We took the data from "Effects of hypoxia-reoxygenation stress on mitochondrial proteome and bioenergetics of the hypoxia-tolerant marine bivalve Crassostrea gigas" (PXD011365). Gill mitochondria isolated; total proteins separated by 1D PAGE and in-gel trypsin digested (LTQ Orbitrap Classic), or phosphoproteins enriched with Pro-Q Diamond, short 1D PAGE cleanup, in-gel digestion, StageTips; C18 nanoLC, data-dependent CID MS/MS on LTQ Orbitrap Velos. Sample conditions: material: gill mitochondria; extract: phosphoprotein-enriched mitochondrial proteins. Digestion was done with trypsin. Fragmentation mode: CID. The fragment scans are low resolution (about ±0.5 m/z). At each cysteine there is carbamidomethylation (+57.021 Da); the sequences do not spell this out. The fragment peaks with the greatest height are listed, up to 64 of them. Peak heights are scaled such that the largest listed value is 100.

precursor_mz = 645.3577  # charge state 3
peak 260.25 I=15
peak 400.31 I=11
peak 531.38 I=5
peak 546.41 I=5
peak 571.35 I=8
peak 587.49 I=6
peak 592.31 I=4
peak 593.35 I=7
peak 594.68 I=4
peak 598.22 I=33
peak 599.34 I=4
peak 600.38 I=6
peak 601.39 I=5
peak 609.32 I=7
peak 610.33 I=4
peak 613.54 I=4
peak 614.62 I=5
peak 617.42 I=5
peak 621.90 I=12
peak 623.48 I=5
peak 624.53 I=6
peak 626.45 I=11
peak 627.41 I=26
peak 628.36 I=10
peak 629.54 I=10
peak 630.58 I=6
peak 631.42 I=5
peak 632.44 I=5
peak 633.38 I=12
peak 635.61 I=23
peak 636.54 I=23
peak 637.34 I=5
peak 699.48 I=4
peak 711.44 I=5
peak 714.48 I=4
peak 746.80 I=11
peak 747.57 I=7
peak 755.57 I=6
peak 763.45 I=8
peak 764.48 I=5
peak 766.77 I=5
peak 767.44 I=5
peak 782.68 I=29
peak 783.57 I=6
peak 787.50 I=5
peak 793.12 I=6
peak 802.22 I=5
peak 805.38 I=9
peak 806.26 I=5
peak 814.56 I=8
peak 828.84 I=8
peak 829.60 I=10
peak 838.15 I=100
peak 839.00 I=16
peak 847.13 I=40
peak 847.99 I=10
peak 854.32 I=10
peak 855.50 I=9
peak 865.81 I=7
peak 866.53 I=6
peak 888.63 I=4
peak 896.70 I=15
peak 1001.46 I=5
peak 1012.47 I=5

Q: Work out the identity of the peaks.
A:
y2 +IK	260.25
y7	805.38
y12^2+	711.44
y13^2+ +A	746.80
y14^2+ +A	782.68
y15^2+ +E	847.13
y16^2+ +V	896.70
y16^3+	598.22
y17^3+ +A	621.90
b7	627.41
b8 +K	755.57
b9 +V	854.32
b10 +F	1001.46
b16^2+	838.15
y7-H2O	787.50
b7-H2O	609.32
b7 iso1	628.36
y7 iso1	806.26

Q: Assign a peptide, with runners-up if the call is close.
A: {"AAVEAANKVFKETLSDIK": "99%"}

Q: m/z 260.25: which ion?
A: m/z 260.25 is due to y2, that is, the last 2 residues (IK), charge 1+.

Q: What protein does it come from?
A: Cytochrome b-c1 complex subunit 2, mitochondrial (A0A8W8MH45), residues 388 to 405 (not unique: other genes encoding it, 4).

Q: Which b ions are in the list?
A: b7, b8, b9, b10 and b16.